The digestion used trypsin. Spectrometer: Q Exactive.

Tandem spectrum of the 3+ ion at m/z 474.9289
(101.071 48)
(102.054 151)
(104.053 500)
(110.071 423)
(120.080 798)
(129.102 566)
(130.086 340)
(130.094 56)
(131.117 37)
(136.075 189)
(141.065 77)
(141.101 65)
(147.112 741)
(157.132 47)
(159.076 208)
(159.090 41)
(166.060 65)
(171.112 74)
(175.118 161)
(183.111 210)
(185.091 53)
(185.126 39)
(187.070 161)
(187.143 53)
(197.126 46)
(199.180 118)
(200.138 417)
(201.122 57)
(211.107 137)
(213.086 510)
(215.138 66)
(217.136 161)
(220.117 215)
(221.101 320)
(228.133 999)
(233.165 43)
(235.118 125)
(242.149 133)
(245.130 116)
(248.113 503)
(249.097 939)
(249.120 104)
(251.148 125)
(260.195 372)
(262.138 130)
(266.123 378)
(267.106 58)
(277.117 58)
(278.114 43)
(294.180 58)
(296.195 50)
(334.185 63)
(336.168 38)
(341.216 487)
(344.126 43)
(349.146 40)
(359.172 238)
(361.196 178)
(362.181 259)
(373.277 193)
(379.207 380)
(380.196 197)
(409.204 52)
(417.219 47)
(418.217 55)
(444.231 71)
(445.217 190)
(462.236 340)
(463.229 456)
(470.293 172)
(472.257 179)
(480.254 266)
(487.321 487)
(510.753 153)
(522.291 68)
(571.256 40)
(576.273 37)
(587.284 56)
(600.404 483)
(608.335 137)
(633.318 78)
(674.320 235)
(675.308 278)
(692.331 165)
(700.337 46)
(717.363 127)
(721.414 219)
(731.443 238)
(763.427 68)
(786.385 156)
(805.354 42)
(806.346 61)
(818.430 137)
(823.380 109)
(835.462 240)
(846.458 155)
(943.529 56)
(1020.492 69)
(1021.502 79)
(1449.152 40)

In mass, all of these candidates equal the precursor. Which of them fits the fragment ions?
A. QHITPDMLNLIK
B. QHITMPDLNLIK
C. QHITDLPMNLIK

A, which is QHITPDMLNLIK.

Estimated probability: 0.99
Peak annotations:
147.112 → y1
260.195 → y2
373.277 → y3
187.143 → y3 2+
487.321 → y4
600.404 → y5
731.443 → y6
943.529 → y8
266.123 → b2
379.207 → b3
480.254 → b4
692.331 → b6
823.380 → b7
129.102 → y1-H2O
130.086 → y1-NH3
470.293 → y4-NH3
248.113 → b2-H2O
249.097 → b2-NH3
361.196 → b3-H2O
362.181 → b3-NH3
463.229 → b4-NH3
674.320 → b6-H2O
675.308 → b6-NH3
805.354 → b7-H2O
806.346 → b7-NH3
101.071 → a1
185.091 → PD-CO internal
197.126 → IT-H2O internal
200.138 → LN-CO internal
213.086 → PD internal
215.138 → IT internal
217.136 → ML-CO internal
228.133 → LN internal
245.130 → ML internal
251.148 → HI internal
341.216 → LNL internal
344.126 → PDM internal
359.172 → MLN internal
472.257 → MLNL internal
104.053 → imm. M
110.071 → imm. H